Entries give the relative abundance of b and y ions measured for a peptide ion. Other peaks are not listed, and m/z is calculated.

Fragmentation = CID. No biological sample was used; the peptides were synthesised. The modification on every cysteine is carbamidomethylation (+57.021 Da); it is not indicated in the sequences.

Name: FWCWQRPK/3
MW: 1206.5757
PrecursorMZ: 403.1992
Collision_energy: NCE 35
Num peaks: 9
244.166 20 y2
334.155 120 b2
357.706 50 y5^2+
437.721 999 y6^2+
482.716 20 b6^2+
494.186 20 b3
528.325 20 y4
531.242 450 b7^2+
714.405 10 y5

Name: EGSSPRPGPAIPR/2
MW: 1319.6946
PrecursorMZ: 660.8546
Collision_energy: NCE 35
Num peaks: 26
272.172 120 y2
307.648 20 b6^2+
354.214 20 y7^2+
356.175 10 b7^2+
361.135 40 b4
385.256 30 y3
432.264 10 y8^2+
456.293 20 y4
458.188 20 b5
468.730 20 b10^2+
480.791 150 y9^2+
524.307 50 y10^2+
525.272 30 b11^2+
553.346 70 y5
567.823 40 y11^2+
573.799 20 b12^2+
596.333 999 y12^2+
610.367 40 y6
614.289 160 b6
707.420 689 y7
711.342 10 b7
768.363 30 b8
936.453 70 b10
960.574 20 y9
1049.537 310 b11
1146.590 70 b12

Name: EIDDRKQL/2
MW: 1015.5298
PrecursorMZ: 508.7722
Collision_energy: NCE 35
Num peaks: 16
243.134 180 b2
260.160 90 y2
272.682 170 y4^2+
330.195 330 y5^2+
358.161 30 b3
379.196 90 b6^2+
388.255 430 y3
443.225 999 b7^2+
444.251 589 y7^2+
473.188 160 b4
544.357 390 y4
629.289 40 b5
659.383 180 y5
757.384 330 b6
774.410 519 y6
885.442 50 b7

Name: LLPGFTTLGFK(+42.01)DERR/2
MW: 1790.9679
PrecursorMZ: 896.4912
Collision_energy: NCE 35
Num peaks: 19
331.220 40 y2
460.263 90 y3
531.788 10 y8^2+
575.290 10 y4
582.312 10 y9^2+
632.836 20 y10^2+
706.370 30 y11^2+
730.413 20 b7
731.385 10 b13^2+
783.407 999 y13^2+
839.949 30 y14^2+
843.497 20 b8
949.485 20 y7
1047.587 10 b10
1062.569 10 y8
1217.693 20 b11
1332.720 30 b12
1461.762 20 b13
1617.864 30 b14

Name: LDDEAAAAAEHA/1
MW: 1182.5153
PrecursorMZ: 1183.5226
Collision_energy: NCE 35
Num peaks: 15
356.156 30 y3
427.194 100 y4
498.231 140 y5
569.268 130 y6
615.262 20 b6
640.305 110 y7
686.299 60 b7
711.342 110 y8
757.336 150 b8
828.373 170 b9
840.385 190 y9
955.412 390 y10
957.416 220 b10
1070.438 20 y11
1094.475 999 b11

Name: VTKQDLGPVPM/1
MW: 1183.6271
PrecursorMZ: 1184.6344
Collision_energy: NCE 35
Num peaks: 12
457.277 20 b4
572.304 40 b5
613.338 40 y6
685.388 170 b6
728.365 10 y7
742.409 100 b7
839.462 60 b8
856.423 20 y8
938.531 999 b9
984.518 70 y9
1035.583 130 b10
1085.566 20 y10

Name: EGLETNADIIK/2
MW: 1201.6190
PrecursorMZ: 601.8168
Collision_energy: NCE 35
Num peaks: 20
187.071 22 b2
260.197 266 y2
300.155 67 b3
373.281 133 y3
387.721 11 y7^2+
429.198 100 b4
452.243 67 y8^2+
488.308 300 y4
508.785 111 y9^2+
530.246 33 b5
559.345 255 y5
644.289 22 b6
673.388 566 y6
715.326 22 b7
774.436 999 y7
830.353 33 b8
903.478 377 y8
943.437 55 b9
1016.562 33 y9
1056.521 89 b10

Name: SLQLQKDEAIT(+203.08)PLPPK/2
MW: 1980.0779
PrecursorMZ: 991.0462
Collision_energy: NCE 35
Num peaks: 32
329.182 100 b3
341.218 699 y3
442.266 150 b4
454.302 20 y4
551.355 410 y5
570.325 170 b5
642.340 20 y10^2+
698.420 80 b6
706.388 20 y11^2+
715.872 20 b11^2+
764.399 20 b12^2+
770.417 40 y12^2+
813.446 320 b7
826.959 90 y13^2+
855.482 300 y6
869.467 30 b14^2+
890.988 999 y14^2+
917.993 40 b15^2+
942.489 330 b8
947.530 220 y15^2+
968.566 230 y7
1013.526 140 b9
1039.603 210 y8
1126.610 559 b10
1168.646 190 y9
1283.673 440 y10
1411.768 310 y11
1430.737 40 b11
1539.826 130 y12
1640.874 220 b13
1652.911 60 y13
1780.969 40 y14

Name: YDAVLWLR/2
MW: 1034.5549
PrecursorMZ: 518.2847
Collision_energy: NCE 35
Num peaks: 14
175.119 120 y1
279.098 320 b2
288.203 200 y2
350.135 470 b3
379.240 40 y6^2+
436.753 20 y7^2+
449.203 689 b4
474.282 669 y3
562.287 420 b5
587.366 999 y4
686.435 380 y5
748.366 110 b6
757.472 529 y6
861.451 130 b7

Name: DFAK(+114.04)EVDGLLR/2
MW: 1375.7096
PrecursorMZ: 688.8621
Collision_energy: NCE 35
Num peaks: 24
263.103 130 b2
288.203 210 y2
334.140 60 b3
353.164 10 b5^2+
401.287 50 y3
458.309 440 y4
460.211 30 b7^2+
488.722 50 b8^2+
522.296 519 y8^2+
545.264 40 b9^2+
557.814 779 y9^2+
573.336 490 y5
576.278 300 b4
631.349 999 y10^2+
672.404 829 y6
705.320 50 b5
801.446 839 y7
804.389 180 b6
919.416 180 b7
976.437 50 b8
1043.584 190 y8
1089.521 160 b9
1114.621 80 y9
1202.605 130 b10